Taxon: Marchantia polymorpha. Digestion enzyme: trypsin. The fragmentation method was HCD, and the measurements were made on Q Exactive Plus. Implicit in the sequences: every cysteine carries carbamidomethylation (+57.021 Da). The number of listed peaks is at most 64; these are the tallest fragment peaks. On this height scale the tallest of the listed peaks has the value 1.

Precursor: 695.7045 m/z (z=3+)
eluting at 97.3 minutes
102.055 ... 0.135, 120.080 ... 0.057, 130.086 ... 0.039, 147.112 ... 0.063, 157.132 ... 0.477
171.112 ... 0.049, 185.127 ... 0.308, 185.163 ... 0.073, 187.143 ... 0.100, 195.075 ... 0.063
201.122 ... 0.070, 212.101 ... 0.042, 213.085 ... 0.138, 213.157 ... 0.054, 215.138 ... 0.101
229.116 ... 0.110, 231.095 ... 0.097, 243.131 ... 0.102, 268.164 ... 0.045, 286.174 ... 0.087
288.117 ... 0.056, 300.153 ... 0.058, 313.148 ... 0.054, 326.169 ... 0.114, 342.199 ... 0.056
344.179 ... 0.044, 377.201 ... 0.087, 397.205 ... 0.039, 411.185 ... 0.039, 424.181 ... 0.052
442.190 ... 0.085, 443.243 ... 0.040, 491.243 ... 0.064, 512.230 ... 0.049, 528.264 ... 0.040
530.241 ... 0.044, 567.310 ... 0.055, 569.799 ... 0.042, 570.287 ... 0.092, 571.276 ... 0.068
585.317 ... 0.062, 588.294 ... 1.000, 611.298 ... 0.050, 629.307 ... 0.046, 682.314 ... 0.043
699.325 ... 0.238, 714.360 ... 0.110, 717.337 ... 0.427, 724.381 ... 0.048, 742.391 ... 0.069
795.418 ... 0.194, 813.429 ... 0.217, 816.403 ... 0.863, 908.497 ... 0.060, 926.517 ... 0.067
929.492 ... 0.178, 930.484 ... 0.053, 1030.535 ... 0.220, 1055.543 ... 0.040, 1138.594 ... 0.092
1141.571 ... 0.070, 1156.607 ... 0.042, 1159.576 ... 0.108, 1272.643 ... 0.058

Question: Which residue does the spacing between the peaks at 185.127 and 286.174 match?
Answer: Peak-to-peak difference 101.047; matches threonine (T), residue mass 101.048.

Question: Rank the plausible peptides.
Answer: ALTEGLEVLETLVEPNTEK, 0.99

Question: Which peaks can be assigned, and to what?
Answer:
- y5, 588.29
- y7, 816.40
- a2, 157.13
- y6, 717.34
- b2, 185.13
- y6-H2O, 699.33
- y9, 1030.54
- b8, 813.43
- b8-H2O, 795.42
- y8, 929.49
- internal TE-H2O, 213.09
- immonium E, 102.06
- internal VEP, 326.17
- b7, 714.36
- internal EV, 229.12
- y10, 1159.58
- internal LE, 243.13
- internal LT, 215.14
- internal LT-CO, 187.14
- internal TE, 231.10
- y5-H2O, 570.29
- b11-H2O, 1138.59
- b3, 286.17
- y3, 377.20
- internal EPNT, 442.19
- internal VL-CO, 185.16
- internal EV-CO, 201.12
- y10-H2O, 1141.57
- b9, 926.52
- y4, 491.24
- y1, 147.11
- b6, 585.32
- b9-H2O, 908.50
- internal EGL, 300.15
- internal LEV, 342.20
- internal TEG, 288.12
- b6-H2O, 567.31
- internal VL, 213.16
- internal PNT, 313.15
- internal GL, 171.11
- b3-H2O, 268.16
- internal LTE, 344.18
- b11, 1156.61
- internal PN, 212.10
- internal VLET, 443.24
- b4-H2O, 397.21
- y1-NH3, 130.09